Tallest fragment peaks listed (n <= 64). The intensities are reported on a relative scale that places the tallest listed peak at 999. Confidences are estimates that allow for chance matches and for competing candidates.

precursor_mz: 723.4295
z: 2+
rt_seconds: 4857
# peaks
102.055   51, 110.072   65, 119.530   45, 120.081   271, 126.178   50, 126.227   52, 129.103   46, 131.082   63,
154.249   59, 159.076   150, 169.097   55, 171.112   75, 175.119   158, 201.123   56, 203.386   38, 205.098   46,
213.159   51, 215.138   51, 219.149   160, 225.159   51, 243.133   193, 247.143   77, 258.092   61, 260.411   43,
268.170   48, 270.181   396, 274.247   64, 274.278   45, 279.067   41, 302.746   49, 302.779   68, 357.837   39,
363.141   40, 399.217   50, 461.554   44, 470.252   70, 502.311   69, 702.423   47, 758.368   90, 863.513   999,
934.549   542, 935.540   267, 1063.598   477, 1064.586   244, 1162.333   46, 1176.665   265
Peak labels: 175.12 (y(1) +R), 863.51 (y(7)), 934.55 (y(8) +A), 1063.60 (y(9) +E), 1176.67 (y(10) +L), 171.11 (b(2) +LG), 270.18 (b(3) +V), 169.10 (int AP), 213.16 (int VL), 215.14 (int LE-CO), 243.13 (int LE), 102.06 (Imm-E), 120.08 (Imm-F)
Sequence: LGVLEAPAFIFLR, very strong, 99%
Mods: none | Chemical formula: C71H112N16O16 | Precursor mass error: +0.2 ppm | Share of listed intensity explained: 60% | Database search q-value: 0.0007 | Species: Drosophila melanogaster | Neutral mass: 1444.844 Da

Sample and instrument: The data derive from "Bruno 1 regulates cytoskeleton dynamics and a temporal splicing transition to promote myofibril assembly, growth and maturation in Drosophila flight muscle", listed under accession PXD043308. The material is from Drosophila melanogaster. The sample: material: flight muscle. Peptides were produced with trypsin as the protease. Fragmentation was carried out by HCD, with Q Exactive HF as the instrument.